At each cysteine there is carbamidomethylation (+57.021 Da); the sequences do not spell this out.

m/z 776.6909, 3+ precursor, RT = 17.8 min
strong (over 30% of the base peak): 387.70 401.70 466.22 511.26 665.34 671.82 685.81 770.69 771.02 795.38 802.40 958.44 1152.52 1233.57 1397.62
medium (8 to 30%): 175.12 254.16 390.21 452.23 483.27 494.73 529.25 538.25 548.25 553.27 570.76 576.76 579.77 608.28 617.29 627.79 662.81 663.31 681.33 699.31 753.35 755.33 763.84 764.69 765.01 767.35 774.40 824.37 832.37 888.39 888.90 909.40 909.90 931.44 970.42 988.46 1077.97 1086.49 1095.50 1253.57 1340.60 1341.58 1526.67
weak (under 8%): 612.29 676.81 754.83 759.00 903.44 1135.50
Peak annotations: [(175.12, "y1"), (390.21, "y3"), (553.27, "y4"), (681.33, "y5"), (795.38, "y6"), (958.44, "y7"), (1095.50, "y8"), (548.25, "y8++"), (1152.52, "y9"), (576.76, "y9++"), (1253.57, "y10"), (1340.60, "y11"), (1397.62, "y12"), (699.31, "y12++"), (1526.67, "y13"), (763.84, "y13++"), (832.37, "y14++"), (909.40, "y16++"), (1086.49, "y20++"), (254.16, "b2"), (511.26, "b5"), (665.34, "b7"), (802.40, "b8"), (401.70, "b8++"), (931.44, "b9"), (466.22, "b9++"), (988.46, "b10"), (494.73, "b10++"), (538.25, "b11++"), (1233.57, "b13"), (617.29, "b13++"), (685.81, "b14++"), (767.35, "b15++"), (824.37, "b16++"), (888.39, "b17++"), (754.83, "y13-H2O++"), (1077.97, "y20-NH3++"), (529.25, "b11-H2O++"), (579.77, "b12-H2O++"), (608.28, "b13-H2O++"), (676.81, "b14-H2O++"), (483.27, "a5"), (774.40, "a8"), (903.44, "a9"), (770.69, "precursor-H2O+++"), (771.02, "precursor-NH3+++"), (755.33, "y13-H2O++ 13C"), (888.90, "b17++ 13C"), (909.90, "y16++ 13C")]
Candidate: RPGAEPGHEGSTGHYNQYSQR, probability 99%
Mods: none | Calculated monoisotopic mass: 2327.0428 Da | Mass error: +3.5 ppm | Bonds covered: 16 of 20

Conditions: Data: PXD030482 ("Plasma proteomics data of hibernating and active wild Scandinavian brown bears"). The specimen is from Ursus arctos arctos. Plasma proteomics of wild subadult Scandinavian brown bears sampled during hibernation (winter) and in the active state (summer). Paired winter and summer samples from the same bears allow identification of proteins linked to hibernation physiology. Conditions of this sample: material: blood plasma (EDTA); extract: 50K MWCO filter permeate. Peptides were generated by digestion with trypsin. Measured on Q Exactive HF (HCD).